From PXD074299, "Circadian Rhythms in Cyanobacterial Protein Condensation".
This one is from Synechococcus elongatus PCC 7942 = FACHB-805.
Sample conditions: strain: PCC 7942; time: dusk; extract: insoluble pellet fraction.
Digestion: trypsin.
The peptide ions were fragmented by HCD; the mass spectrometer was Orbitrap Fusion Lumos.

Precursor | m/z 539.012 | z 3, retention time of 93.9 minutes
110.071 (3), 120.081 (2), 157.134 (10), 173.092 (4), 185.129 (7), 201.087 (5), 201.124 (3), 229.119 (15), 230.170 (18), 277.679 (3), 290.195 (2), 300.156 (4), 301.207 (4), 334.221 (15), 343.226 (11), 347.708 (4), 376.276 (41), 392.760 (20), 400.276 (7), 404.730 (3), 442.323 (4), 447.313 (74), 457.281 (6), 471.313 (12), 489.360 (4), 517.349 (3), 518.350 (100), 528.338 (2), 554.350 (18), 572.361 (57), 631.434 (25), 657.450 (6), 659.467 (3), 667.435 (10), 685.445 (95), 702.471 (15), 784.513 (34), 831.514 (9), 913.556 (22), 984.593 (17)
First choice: (+229.16)-AVATLVEAIAAK(+229.16) - firm
Matched intensity: 90%; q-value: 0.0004; Organism: Synechococcus sp.; Stretches of unproven order: none
Fragment assignments:
  157.134 int AI-CO
  173.092 int AT
  185.129 int AI
  201.087 int EA
  201.124 int VE-CO
  229.119 int VE
  230.170 tag ion
  300.156 int VEA
  301.207 b1
  343.226 y5-NH3++
  376.276 y1
  400.276 b2
  447.313 y2
  457.281 y7-NH3++
  471.313 b3
  518.350 y3
  554.350 b4-H2O
  572.361 b4
  631.434 y4
  657.450 a5
  667.435 b5-H2O
  685.445 b5
  702.471 y5
  784.513 b6
  831.514 y6
  913.556 b7
  984.593 b8